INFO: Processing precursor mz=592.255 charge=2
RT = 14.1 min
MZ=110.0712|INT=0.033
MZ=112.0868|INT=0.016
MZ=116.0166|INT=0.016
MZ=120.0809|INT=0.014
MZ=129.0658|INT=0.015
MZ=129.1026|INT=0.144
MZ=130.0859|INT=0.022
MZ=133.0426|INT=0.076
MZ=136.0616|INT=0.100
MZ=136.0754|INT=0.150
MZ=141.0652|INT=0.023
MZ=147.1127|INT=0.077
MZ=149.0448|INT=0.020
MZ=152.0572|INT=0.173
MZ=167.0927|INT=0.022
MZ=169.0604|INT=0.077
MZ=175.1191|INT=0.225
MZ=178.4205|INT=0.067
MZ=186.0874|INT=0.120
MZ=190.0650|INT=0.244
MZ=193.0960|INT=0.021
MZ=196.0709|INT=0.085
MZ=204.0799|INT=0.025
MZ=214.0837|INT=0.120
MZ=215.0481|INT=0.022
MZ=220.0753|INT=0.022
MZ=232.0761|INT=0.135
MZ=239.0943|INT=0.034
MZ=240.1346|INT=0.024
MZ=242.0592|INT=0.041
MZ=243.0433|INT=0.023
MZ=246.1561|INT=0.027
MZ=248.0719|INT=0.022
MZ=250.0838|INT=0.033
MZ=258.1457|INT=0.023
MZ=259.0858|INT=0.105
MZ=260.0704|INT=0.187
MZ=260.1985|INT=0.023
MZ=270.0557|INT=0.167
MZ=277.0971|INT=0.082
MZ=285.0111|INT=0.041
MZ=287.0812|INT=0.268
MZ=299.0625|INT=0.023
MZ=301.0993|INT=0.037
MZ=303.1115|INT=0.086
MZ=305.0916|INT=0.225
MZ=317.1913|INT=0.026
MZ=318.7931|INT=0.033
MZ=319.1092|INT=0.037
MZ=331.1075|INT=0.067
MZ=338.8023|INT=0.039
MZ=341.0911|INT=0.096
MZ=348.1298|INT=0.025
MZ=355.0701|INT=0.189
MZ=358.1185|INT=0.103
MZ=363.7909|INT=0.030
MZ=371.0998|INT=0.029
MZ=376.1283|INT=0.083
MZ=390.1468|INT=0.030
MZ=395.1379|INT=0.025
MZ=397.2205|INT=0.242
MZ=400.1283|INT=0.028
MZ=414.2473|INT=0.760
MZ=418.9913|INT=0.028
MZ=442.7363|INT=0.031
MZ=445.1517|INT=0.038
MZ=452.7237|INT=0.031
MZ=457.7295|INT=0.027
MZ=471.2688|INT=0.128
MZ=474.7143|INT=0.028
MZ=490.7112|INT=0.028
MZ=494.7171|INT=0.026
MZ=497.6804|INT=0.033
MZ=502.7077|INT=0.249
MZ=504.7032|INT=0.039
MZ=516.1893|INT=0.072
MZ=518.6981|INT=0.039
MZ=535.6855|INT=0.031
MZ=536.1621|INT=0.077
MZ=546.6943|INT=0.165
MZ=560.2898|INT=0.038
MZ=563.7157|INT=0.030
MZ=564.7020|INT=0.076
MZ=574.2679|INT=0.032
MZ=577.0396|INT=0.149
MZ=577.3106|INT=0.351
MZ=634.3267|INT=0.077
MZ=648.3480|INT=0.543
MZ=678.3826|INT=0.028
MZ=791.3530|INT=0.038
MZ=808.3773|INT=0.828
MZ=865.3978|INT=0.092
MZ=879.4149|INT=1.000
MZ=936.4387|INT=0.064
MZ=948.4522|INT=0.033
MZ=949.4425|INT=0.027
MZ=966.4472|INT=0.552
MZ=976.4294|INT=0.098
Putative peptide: [Carbamidomethyl]-C[Carbamidomethyl]SAC[Carbamidomethyl]AYPAAR
Conf.: 0.90
Mods: carbamidomethylation on the N-terminus, carbamidomethylation on C1 and carbamidomethylation on C4; Formula: C47H74N16O16S2; Bonds covered: 9 of 9; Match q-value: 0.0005; Observed mass: 1182.495 Da; Order taken from the database: none
Annotation:
mz,ion
175.1191,y_1
246.1561,y_2
317.1913,y_3
414.2473,y_4
577.3106,y_5
648.3480,y_6
808.3773,y_7
879.4149,y_8
966.4472,y_9
305.0916,b_2
376.1283,b_3
536.1621,b_4
397.2205,y_4-NH3
791.3530,y_7-NH3
287.0812,b_2-H2O
358.1185,b_3-H2O
190.0650,a_1
277.0971,a_2
348.1298,a_3
204.0799,internal-AC[Carbamidomethyl]-CO
232.0761,internal-AC[Carbamidomethyl]
240.1346,internal-PAA
301.0993,internal-SAC[Carbamidomethyl]-H2O
303.1115,internal-AC[Carbamidomethyl]A
319.1092,internal-SAC[Carbamidomethyl]
390.1468,internal-SAC[Carbamidomethyl]A
395.1379,internal-C[Carbamidomethyl]AY
112.0868,R-NH3 immonium
133.0426,C(cam) immonium
136.0754,Y immonium

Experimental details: The sample was prepared from Arabidopsis thaliana. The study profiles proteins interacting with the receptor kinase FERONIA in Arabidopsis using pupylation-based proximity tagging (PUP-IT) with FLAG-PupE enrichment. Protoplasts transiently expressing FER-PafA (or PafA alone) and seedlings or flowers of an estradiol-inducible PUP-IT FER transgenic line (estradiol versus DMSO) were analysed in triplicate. Sample details: strain: Col-0; extract: anti-FLAG immunoprecipitation of pupylated proteins. Peptides were produced with trypsin as the protease. Spectra were acquired by HCD fragmentation; the instrument was Orbitrap Fusion Lumos.